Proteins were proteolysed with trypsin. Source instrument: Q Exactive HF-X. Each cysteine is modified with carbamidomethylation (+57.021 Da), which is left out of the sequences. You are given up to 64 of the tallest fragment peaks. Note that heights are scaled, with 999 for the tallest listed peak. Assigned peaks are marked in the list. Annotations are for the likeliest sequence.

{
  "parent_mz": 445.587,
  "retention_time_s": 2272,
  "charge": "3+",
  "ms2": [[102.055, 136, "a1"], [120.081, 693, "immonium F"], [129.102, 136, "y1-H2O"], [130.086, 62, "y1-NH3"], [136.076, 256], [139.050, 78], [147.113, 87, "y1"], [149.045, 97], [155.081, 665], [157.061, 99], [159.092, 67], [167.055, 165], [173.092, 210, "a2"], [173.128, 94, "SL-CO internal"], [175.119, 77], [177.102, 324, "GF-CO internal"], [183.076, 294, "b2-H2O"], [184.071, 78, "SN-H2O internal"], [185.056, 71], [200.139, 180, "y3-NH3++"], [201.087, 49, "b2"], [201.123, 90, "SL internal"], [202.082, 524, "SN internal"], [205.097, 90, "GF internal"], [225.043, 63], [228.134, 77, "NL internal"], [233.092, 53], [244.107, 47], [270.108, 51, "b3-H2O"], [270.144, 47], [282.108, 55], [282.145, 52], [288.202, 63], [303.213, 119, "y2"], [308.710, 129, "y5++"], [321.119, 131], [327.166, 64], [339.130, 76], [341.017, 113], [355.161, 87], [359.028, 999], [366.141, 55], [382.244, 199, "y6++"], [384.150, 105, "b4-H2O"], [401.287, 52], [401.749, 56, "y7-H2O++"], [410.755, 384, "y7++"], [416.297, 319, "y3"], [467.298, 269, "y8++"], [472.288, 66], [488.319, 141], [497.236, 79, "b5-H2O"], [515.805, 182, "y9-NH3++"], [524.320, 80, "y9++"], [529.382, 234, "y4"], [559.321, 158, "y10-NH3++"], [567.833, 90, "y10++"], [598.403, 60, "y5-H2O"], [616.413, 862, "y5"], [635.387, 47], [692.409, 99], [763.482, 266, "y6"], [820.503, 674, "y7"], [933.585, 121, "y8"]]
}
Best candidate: EASNLGFSLLRK
Conf.: 99%
Modified residues: none
Chemical formula: C59H99N17O18
Monoisotopic mass: 1333.7354 Da
Matched intensity: 66%
Observed mass: 1333.739 Da
Residues whose order the peaks leave open: E1-A2